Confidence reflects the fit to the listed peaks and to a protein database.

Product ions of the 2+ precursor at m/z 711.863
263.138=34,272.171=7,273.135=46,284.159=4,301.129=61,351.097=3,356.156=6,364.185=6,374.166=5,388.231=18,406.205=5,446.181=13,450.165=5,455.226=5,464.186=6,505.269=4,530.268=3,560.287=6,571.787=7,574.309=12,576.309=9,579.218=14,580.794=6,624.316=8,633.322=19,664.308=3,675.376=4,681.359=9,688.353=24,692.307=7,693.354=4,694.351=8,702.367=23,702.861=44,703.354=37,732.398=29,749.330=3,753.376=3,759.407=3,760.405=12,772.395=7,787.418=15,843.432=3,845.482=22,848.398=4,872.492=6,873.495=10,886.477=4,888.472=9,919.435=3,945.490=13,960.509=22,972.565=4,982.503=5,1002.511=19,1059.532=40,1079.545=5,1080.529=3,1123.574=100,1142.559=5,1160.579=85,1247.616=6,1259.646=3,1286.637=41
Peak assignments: y4 388.231; y5 +W 574.309; y6 +N 688.353; y7 +V 787.418; y8 +T 888.472; y9 +G 945.490; y10 +G 1002.511; y11 +G 1059.532; y11²⁺ 530.268; y12 +T 1160.579; y12²⁺ 580.794; y13 +V 1259.646; b2 +YV 263.138; b3 +T 364.185; y12-H2O 1142.559; y12-H2O²⁺ 571.787; parent-H2O²⁺ 702.861; parent-NH3²⁺ 703.354
Likeliest peptide: YVTGGGTVNWGVGR
Estimated confidence: 99%
PTMs: none; Theoretical neutral mass: 1421.7052 Da; Share of listed intensity explained: 40%; Backbone bonds with an ion: 10 of 13; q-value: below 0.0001; Precursor neutral mass: 1421.711 Da
Probable second peptide in the scan: HYYDIGVAVSGSR [z=2] - b2 301.129; y4 406.205; y5 505.269; y6 576.309; b4 579.218; y7 675.376; b5 692.307; y8 732.398; b6 749.330; y9 845.482; b7 848.398; b8 919.435; y10 960.509; y11 1123.574; y12 1286.637

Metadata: The biological source of the sample is Myxococcus xanthus. The sample: material: cells; treatment: biotin 100 µM and cephalexin 35 µg/ml; time: 4 h; medium: 1% CTT liquid medium; extract: streptavidin enrichment of biotinylated proteins, on-bead tryptic digest. Proteins were subjected to digestion with trypsin. MS2 spectra: HCD, acquired on Orbitrap Exploris 480.